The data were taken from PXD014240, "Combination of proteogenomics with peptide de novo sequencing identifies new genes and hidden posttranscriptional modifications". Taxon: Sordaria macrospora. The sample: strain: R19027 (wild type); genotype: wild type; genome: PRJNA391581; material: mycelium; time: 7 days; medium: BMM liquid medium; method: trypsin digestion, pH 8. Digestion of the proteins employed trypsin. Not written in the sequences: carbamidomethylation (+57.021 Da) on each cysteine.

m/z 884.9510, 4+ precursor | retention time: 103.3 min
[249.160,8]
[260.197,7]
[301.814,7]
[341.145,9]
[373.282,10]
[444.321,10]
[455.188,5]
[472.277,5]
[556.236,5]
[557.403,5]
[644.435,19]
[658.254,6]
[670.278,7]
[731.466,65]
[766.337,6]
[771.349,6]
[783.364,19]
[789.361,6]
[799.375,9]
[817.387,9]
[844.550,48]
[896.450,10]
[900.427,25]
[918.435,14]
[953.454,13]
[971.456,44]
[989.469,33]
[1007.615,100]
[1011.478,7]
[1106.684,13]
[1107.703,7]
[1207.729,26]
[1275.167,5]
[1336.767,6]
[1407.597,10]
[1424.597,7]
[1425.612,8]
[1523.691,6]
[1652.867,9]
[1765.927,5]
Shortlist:
  SLLGGGM[Oxidation]GGATAPGADNTNLIDNSETVYISSLALLK - 90%
Modifications: oxidation on M7
Calculated monoisotopic mass: 3535.7716 Da
Explained intensity: 76%
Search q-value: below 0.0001
Protein: MPN domain-containing protein (SMACR_01502, A0A8S8ZL55)
Protein positions: 6-41
Taxon: Sordaria macrospora
Precursor neutral mass: 3535.775 Da
Residues whose order the peaks leave open: S1-A10, P13-I21, D22-S24, L35-K36
What each peak is:
260.20,y2
341.15,int PGAD
373.28,y3
444.32,y4
455.19,int PGADN
556.24,int PGADNT
557.40,y5
644.44,y6
731.47,y7
799.38,b10-H2O
817.39,b10
844.55,y8
900.43,b11-H2O
918.44,b11
971.46,b12-H2O
989.47,b12
1007.62,y9
1106.68,y10
1207.73,y11
1336.77,y12
1652.87,y15